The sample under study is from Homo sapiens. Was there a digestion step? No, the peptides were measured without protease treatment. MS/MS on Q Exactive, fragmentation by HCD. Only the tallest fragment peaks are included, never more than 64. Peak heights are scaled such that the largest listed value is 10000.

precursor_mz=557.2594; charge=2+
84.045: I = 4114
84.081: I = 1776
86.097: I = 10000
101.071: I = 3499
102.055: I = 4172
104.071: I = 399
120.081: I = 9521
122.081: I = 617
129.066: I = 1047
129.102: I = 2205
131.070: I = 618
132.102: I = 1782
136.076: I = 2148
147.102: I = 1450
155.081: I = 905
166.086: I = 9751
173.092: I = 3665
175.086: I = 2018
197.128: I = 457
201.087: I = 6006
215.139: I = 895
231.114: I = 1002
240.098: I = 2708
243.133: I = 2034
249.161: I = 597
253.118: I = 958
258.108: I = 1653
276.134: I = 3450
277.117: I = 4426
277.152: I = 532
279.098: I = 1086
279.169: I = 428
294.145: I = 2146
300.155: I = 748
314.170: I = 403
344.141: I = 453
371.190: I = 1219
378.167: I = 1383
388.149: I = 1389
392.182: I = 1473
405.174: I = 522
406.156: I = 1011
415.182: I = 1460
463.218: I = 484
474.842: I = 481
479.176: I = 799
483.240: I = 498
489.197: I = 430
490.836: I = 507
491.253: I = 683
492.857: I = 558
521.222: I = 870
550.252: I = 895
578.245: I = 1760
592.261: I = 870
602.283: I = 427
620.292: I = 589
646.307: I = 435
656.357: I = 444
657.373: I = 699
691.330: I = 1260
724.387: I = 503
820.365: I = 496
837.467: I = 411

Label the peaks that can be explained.
y1 +F 166.09, y2 +Q 294.15, b2 +AE 201.09, b3 +V 300.16, b4 +D 415.18, b5 +Y 578.25, b6 +L 691.33, b7 +E 820.37, y2-H2O 276.13, y2-NH3 277.12, y3-H2O 405.17, a2 173.09, a5 550.25, internal LE-CO 215.14, internal EQ-H2O 240.10, internal LE 243.13, internal YL-CO 249.16, internal EQ 258.11, internal YL 277.15, internal DY 279.10, internal LEQ 371.19, internal VDY 378.17, internal DYL 392.18, internal VDYL 491.25, internal DYLE 521.22, imm. E-H2O 84.05, imm. L/I 86.10, imm. Q 101.07, imm. E 102.06, imm. F 120.08, imm. Y 136.08

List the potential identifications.
AEVDYLEQF - very strong

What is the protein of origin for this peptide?
Transforming acidic coiled-coil-containing protein 3 (TACC3, Q9Y6A5), residues 536 to 544.

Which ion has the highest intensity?
m/z: 86.097 | Ion: imm. L/I | Description: the immonium ion of leucine or isoleucine

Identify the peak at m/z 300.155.
Peak at m/z 300.155, assigned b3: the first 3 residues (AEV), charge 1+.